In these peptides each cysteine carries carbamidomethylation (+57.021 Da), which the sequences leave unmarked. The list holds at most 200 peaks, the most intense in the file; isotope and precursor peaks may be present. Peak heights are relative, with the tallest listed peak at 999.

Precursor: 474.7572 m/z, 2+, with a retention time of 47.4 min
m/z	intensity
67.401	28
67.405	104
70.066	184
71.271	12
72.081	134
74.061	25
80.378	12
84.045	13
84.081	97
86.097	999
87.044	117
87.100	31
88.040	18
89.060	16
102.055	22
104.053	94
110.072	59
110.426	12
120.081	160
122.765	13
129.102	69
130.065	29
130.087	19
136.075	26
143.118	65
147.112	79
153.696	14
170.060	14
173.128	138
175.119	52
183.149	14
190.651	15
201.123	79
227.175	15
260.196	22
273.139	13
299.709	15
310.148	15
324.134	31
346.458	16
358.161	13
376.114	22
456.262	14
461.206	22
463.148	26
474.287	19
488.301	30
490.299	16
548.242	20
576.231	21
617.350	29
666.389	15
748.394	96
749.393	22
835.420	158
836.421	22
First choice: LSMEDLLK
Match confidence: 0.99
Competing matches: none
PTMs: none
Explained intensity: 62%
Cleavages seen: 7 of 7
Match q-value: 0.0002
Organism: Toxoplasma gondii
Marked peaks:
L/I immonium 86.097
y(7) 835.420
a(2) 173.128
K-NH3 immonium 84.081
y(6) 748.394
M immonium 104.053
y(1) 147.112
b(2) 201.123
y(1)-H2O 129.102
L/I immonium+i 87.100
y(5) 617.350
int SMED 463.148
E immonium 102.055
b(4) 461.206
y(6)+i 749.393
y(2) 260.196
y(7)+i 836.421
int MED 376.114
b(5) 576.231
y(1)-NH3 130.087
D immonium 88.040
int LL 227.175
E-H2O immonium 84.045
int EDL 358.161

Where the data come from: Source organism: Toxoplasma gondii GT1. Toxoplasma gondii tachyzoites with the rhoptry kinase RON13 knocked down were compared with parental parasites. RON4 was immunoprecipitated and analysed by mass spectrometry to study the RON complex. The study aims to show how RON13 affects phosphorylation and invasion. Peptides were produced with trypsin as the protease. MS instrument: Q Exactive Plus.